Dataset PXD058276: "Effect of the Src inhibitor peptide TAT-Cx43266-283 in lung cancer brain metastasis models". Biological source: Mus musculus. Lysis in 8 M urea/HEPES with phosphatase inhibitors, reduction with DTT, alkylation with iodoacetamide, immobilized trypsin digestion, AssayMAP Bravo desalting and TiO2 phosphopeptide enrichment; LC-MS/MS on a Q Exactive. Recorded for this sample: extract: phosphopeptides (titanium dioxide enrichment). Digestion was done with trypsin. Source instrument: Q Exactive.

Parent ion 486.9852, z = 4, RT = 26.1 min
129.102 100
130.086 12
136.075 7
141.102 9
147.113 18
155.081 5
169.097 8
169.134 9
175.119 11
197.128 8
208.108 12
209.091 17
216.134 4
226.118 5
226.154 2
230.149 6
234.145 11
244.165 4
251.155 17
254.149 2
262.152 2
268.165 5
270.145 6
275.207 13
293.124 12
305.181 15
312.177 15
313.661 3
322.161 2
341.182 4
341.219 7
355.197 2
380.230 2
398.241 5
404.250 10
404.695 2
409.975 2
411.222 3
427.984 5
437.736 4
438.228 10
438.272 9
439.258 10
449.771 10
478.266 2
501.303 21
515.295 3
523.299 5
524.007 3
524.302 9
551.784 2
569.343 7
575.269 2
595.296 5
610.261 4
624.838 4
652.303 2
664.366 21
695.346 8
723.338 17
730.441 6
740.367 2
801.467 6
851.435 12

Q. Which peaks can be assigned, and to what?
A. y1 147.113, y2 234.145, y3 305.181, y4 404.250, y5 501.303, y5 2+ 251.155, y7 730.441, y9 2+ 449.771, y1-H2O 129.102, y1-NH3 130.086, y2-H2O 216.134, int(PVA) 268.165, int(PAT) 270.145, int(PVAS) 355.197, int(KPAT) 398.241

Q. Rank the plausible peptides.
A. ADS(+79.97)RES(+79.97)LKPATKPVASK
Posterior probability: 0.99
Not ruled out: none close

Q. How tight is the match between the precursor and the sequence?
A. Expected m/z 486.9852; deviation -0.1 ppm.

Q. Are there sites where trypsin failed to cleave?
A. 1, C-terminal to R4.

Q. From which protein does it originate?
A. Microtubule-associated protein 1B (Map1b, P14873), residues 539 to 555.